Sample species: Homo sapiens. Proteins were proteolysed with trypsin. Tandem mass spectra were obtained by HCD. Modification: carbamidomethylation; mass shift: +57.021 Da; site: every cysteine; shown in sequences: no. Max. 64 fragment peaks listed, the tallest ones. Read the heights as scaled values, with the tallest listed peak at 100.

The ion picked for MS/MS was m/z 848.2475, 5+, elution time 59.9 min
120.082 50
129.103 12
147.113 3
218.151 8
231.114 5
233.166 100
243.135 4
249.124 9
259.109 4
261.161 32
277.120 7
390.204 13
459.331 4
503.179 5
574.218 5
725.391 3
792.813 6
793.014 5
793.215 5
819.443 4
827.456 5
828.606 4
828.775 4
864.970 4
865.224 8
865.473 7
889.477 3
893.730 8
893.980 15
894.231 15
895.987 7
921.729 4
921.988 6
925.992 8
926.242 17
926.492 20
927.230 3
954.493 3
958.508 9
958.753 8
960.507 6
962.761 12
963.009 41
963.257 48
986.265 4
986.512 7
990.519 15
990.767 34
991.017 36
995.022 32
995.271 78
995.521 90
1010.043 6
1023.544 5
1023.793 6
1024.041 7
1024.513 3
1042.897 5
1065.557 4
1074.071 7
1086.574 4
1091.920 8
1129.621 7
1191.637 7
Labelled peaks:
147.113,y_1 +K
218.151,y_2 +A
459.331,y_4 +LK
827.456,y_13^2
895.987,y_14^2 +H
960.507,y_15^2 +E
1010.043,y_16^2 +V
1074.071,y_17^2 +Q
261.161,b_2 +FI
390.204,b_3 +E
129.103,y_1-H2O
1065.557,y_17-NH3^2
233.166,a_2
120.082,imm(F)
Top candidate: FIEFEDALEQEKKELQIQVEHYEFQTRQLELKAK
Reliability: good
Modified residues: none | Molecular formula: C192H298N48O60 | Error: +6.3 ppm | Intensity explained: 28% | Backbone bonds with an ion: 10 of 33 | Protein match: C-Jun-amino-terminal kinase-interacting protein 3 (MAPK8IP3, Q9UPT6) | Organism: Homo sapiens | Observed mass: 4236.201 Da